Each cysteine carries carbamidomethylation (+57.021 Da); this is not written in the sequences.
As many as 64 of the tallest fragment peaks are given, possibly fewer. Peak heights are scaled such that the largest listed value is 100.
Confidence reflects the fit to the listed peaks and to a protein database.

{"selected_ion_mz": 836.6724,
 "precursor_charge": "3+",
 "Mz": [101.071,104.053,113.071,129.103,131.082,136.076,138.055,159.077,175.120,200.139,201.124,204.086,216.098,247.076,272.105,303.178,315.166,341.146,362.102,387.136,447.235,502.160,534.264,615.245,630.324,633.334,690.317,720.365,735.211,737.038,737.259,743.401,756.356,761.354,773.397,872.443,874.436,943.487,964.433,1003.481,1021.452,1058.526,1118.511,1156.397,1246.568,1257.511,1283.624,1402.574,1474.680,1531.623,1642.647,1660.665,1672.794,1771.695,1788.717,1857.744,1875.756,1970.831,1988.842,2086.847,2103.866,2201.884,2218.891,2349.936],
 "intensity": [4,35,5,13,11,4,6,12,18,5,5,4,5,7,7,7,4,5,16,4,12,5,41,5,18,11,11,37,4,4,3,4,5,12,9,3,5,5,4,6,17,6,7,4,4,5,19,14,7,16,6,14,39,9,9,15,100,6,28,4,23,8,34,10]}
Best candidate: GTMDDISQEEGSSQGEDSVSGSQR and a sodium ion in place of a proton (+21.982 Da), position not fixed by the fragments
Match confidence: strong
Protein: Structural maintenance of chromosomes protein 1A (SMC1A, Q14683) | Location: 945-968 | Taxon: Homo sapiens | Neutral mass: 2506.995 Da
Peak assignments: {"y18": 1875.76, "y5": 534.26, "y7": 720.37, "imm M": 104.05, "y21": 2218.89, "y19": 1988.84, "y20": 2103.87, "y1": 175.12, "y10": 1021.45, "y15": 1531.62, "int. MDD": 362.10, "y18-H2O": 1857.74, "y16": 1660.67, "y4": 447.24, "b2": 159.08, "y6": 633.33, "a2": 131.08, "y22": 2349.94, "y17": 1788.72, "y17-NH3": 1771.70, "y21-NH3": 2201.88, "int. MD": 247.08, "b3-H2O": 272.11, "y2": 303.18, "y16-H2O": 1642.65, "y19-H2O": 1970.83, "int. SQ": 216.10, "b6-H2O": 615.25, "b5-H2O": 502.16, "int. IS": 201.12, "imm Q": 101.07, "y20-NH3": 2086.85, "y9": 964.43, "b4-H2O": 387.14}

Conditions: The analysed material came from Homo sapiens. The sample: strain: HCT116 RAD21-mAID-mClover OsTIR1; material: chromatin-bound protein immunoprecipitate. Enzymatic digestion was performed using trypsin. The spectra were recorded on Q Exactive. Peaks come from MaxQuant's processed lists, in which most multiply charged fragments are given as 1+.